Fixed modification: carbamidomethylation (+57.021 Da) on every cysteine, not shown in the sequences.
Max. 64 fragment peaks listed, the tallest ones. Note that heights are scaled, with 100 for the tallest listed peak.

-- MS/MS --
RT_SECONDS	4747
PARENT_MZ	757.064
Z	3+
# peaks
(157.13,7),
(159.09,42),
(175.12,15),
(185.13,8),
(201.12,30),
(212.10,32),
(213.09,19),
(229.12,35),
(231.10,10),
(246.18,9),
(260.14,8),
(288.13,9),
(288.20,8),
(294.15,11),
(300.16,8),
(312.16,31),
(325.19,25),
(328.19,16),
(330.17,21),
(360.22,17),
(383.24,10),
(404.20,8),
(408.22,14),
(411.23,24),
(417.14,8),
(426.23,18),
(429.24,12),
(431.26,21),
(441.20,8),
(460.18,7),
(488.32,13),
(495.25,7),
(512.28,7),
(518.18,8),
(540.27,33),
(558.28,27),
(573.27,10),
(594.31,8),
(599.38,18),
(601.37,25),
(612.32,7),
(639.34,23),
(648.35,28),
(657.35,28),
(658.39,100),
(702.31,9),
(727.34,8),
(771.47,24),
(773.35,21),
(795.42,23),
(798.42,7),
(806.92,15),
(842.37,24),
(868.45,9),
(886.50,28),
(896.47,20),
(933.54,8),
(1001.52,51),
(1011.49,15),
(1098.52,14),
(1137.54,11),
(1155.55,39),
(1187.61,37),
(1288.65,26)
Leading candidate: ETVVEVPNITWDDIGGLANVK, probability 99%
Modified residues: none; Calculated mass: 2268.1638 Da; Matched intensity: 68%; Bond coverage: 14 of 20; Protein: vesicle-fusing ATPase (PSYICH_LOCUS3074, A0A9P0G9Y4); Position in protein: 464-484; Protein's organism: Psylliodes chrysocephalus; Stretches of unproven order: E1-T2, V4-E5, P7-I9, G16-L17, V20-K21
Peak annotations: 246.18 y2 +VK, 360.22 y3 +N, 431.26 y4 +A, 601.37 y6 +GL, 658.39 y7 +G, 771.47 y8 +I, 886.50 y9 +D, 1001.52 y10 +D, 1187.61 y11 +W, 594.31 y11²⁺, 1288.65 y12 +T, 806.92 y15²⁺ +PNI, 231.10 b2 +ET, 330.17 b3 +V, 558.28 b5 +VE, 657.35 b6 +V, 213.09 b2-H2O, 312.16 b3-H2O, 411.23 b4-H2O, 540.27 b5-H2O, 639.34 b6-H2O, 157.13 LA-CO internal, 185.13 LA internal, 201.12 TV internal, 212.10 PN internal, 229.12 VE internal, 260.14 TW-CO internal, 288.13 TW internal, 325.19 PNI internal, 328.19 VVE internal, 417.14 WDD internal, 426.23 PNIT internal, 727.34 PNITWD internal, 159.09 immonium W

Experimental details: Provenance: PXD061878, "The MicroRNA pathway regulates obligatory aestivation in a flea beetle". Taxonomy: Psylliodes chrysocephalus. Cleaved with trypsin. Spectra were acquired by HCD fragmentation; the instrument was Q Exactive.